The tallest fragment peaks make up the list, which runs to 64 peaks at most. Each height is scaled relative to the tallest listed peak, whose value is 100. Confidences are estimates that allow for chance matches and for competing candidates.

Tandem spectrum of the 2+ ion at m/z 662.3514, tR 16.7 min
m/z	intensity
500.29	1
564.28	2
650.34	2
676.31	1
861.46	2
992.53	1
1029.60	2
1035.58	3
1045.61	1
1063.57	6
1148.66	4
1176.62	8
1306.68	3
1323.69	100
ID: KDQKLFTMALE (confidence 0.90)
Mods: none; Elemental formula: C59H98N14O18S; Precursor error: -1.6 ppm; Intensity explained: 15%; Backbone bonds with an ion: 5 of 10; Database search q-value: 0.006; Protein match: Small ribosomal subunit protein mS31 (mrps-31, Q09261); Protein's organism: Caenorhabditis elegans
Ions assigned: 564.28 y5 | 500.29 b4 | 992.53 b8 | 1063.57 b9 | 1176.62 b10 | 1148.66 a10

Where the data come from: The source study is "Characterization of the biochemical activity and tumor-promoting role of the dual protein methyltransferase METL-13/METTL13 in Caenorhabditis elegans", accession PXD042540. The biological material was derived from Caenorhabditis elegans. Mixed-stage worm extracts; EEF-1A enriched on strong cation exchange spin columns, gel band (~50 kDa) excised, in-gel chymotrypsin or Glu-C digestion, C18 desalting; nanoLC-MS/MS on Q Exactive or timsTOF Pro. Proteolytic enzyme: Glu-C.